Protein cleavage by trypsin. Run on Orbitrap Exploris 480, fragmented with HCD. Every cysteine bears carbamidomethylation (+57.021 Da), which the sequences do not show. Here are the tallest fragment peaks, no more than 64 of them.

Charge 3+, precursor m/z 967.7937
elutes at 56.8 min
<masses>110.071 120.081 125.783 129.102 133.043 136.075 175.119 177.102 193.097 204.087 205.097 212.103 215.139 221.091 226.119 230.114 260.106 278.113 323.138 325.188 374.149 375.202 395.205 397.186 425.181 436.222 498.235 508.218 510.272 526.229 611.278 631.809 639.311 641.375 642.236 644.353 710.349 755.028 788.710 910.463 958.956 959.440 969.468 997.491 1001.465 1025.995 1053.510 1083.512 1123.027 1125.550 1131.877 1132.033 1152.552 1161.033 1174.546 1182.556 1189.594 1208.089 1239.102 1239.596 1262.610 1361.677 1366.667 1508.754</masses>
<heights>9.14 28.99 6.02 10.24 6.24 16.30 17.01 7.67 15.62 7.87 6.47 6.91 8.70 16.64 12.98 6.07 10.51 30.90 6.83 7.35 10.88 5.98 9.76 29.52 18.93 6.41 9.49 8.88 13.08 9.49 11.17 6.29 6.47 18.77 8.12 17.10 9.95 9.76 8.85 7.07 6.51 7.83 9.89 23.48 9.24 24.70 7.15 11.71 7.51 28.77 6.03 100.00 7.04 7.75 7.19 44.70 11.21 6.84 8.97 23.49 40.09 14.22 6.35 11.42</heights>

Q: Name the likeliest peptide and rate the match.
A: GYGFITPDGGGEELFVHQSSIVSEGYR, near certain, 99%

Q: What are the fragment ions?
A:
| m/z | ion |
|---|---|
| 175.119 | y(1) |
| 395.205 | y(3) |
| 611.278 | y(5) |
| 710.349 | y(6) |
| 910.463 | y(8) |
| 997.491 | y(9) |
| 1125.550 | y(10) |
| 1262.610 | y(11) |
| 631.809 | y(11)++ |
| 1361.677 | y(12) |
| 1508.754 | y(13) |
| 1025.995 | y(19)++ |
| 1083.512 | y(20)++ |
| 1132.033 | y(21)++ |
| 1182.556 | y(22)++ |
| 1239.102 | y(23)++ |
| 221.091 | b(2) |
| 278.113 | b(3) |
| 425.181 | b(4) |
| 639.311 | b(6) |
| 1123.027 | y(21)-H2O++ |
| 193.097 | a(2) |
| 397.186 | a(4) |
| 177.102 | int GF-CO |
| 205.097 | int GF |
| 215.139 | int IT |
| 110.071 | immonium H |
| 120.081 | immonium F |
| 136.075 | immonium Y |
| 1239.596 | y(23)++ iso1 |

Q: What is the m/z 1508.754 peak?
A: The peak at m/z 1508.754 belongs to y(13), i.e. the last 13 residues (FVHQSSIVSEGYR), charge 1+.

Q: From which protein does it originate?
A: (rape) hypothetical protein (DARMORV10_A03P64010.1, A0A816WH32, Brassica napus), residues 23 to 49 (not unique: other genes encoding it, 3).